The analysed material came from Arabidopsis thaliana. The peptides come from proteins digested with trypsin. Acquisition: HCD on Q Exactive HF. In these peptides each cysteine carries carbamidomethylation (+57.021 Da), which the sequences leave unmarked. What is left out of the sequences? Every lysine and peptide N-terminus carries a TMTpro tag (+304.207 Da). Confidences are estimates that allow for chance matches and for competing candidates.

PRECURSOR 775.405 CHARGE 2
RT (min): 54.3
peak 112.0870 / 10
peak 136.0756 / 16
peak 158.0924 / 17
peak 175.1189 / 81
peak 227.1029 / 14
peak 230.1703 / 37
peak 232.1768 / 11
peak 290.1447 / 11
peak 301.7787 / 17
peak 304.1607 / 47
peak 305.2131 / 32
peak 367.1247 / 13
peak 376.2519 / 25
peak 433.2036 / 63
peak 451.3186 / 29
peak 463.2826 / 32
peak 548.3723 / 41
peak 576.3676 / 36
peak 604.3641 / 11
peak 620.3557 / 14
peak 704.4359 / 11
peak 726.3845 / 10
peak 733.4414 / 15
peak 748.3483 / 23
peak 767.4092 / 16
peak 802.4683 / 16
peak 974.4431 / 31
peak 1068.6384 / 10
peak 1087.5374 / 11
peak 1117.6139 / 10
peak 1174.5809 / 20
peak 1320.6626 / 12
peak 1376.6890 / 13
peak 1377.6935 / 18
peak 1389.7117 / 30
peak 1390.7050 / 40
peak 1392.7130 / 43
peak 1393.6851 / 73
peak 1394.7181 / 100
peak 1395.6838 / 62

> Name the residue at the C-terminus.
Arginine [R].

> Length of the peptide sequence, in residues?
Its length is 11 residues.

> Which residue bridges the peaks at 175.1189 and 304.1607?
Between the peaks lies a gap of 129.0418, matching glutamate (E), for which the residue mass is 129.0426.

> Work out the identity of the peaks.
175.1189 → y1 +R
304.1607 → y2 +E
433.2036 → y3 +E
748.3483 → y6 +LSD
974.4431 → y8 +PE
1087.5374 → y9 +L
376.2519 → b1 +A
463.2826 → b2 +S
576.3676 → b3 +L
802.4683 → b5 +PE
1117.6139 → b8 +LSD
158.0924 → y1-NH3
548.3723 → a3
227.1029 → int PE
112.0870 → imm. R-NH3
305.2131 → intact tag

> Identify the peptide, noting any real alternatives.
ASLPELSDEER
Certainty: 99%

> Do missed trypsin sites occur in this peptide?
It has none.

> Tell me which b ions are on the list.
b1, b2, b3, b5 and b8.

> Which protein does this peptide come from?
External alternative NAD(P)H-ubiquinone oxidoreductase B2, mitochondrial (NDB2, Q94BV7), residues 209 to 219 (other genes whose proteins hold it: 3).

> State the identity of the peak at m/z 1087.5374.
At m/z 1087.5374: y9, corresponding to the last 9 residues (LPELSDEER), charge 1+.